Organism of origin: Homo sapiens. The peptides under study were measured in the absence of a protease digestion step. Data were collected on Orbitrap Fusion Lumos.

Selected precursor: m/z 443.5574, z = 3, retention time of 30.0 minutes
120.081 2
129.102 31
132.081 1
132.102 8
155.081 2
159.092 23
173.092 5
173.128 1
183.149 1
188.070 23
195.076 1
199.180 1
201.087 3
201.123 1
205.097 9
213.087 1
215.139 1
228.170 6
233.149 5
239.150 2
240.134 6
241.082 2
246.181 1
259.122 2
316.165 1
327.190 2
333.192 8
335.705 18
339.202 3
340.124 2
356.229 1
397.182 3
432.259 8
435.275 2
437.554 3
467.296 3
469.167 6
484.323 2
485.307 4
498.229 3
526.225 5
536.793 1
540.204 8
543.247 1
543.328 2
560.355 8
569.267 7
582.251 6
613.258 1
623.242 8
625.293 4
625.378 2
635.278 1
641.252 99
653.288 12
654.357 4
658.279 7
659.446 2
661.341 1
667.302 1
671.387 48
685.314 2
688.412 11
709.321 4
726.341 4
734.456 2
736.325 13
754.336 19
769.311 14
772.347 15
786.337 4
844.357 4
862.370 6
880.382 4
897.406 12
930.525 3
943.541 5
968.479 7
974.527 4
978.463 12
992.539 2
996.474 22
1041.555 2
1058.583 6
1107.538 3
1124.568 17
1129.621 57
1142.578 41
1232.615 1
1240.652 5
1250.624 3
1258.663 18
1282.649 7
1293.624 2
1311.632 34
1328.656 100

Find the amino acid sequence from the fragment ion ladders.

Neutral mass 1327.650 Da (precursor m/z 443.5574, 3+).

The y ions, taken from the C-terminus, build up from water plus a proton (19.018):
y1 205.097: +186.079 = W
y2 333.192: +128.095 = K
y3 432.259: +99.067 = V
y4 560.355: +128.096 = K
y5 688.412: +128.057 = Q
Gap between the last y ion and the whole peptide (MH+): 640.25 = a gap, not read here

The b-ion series, read from the N-terminus, with a start of 1.007 (one proton):
b2 241.082: +240.075 = perhaps C + H (order unknown)
b3 397.182: +156.100 = R
b4 526.225: +129.043 = E
b5 641.252: +115.027 = D
b6 769.311: +128.059 = Q
b7 897.406: +128.095 = K
b8 996.474: +99.068 = V
b9 1124.568: +128.094 = K
What remains between the final b ion and the whole peptide (MH+, less water)? 186.08 = W

Putting the steps together: {240.075}REDQKVKW. This is not a full sequence.

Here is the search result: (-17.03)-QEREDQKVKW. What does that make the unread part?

The gap of 240.075 is (-17.03)-QE, calculated 240.075.
The peptide's calculated mass is 1327.652 Da.

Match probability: 0.99
Annotation: 159.092 [immonium W] | 205.097 [y1] | 213.087 [a2] | 241.082 [b2] | 316.165 [y2-NH3] | 333.192 [y2] | 356.229 [internal-QKV] | 397.182 [b3] | 432.259 [y3] | 437.554 [prec-H2O 3+] | 484.323 [internal-QKVK] | 498.229 [a4] | 526.225 [b4] | 543.328 [y4-NH3] | 560.355 [y4] | 613.258 [a5] | 623.242 [b5-H2O] | 641.252 [b5] | 671.387 [y5-NH3] | 688.412 [y5] | 769.311 [b6] | 880.382 [b7-NH3] | 897.406 [b7] | 968.479 [a8] | 978.463 [b8-H2O] | 996.474 [b8] | 1107.538 [b9-NH3] | 1124.568 [b9] | 1328.656 [prec]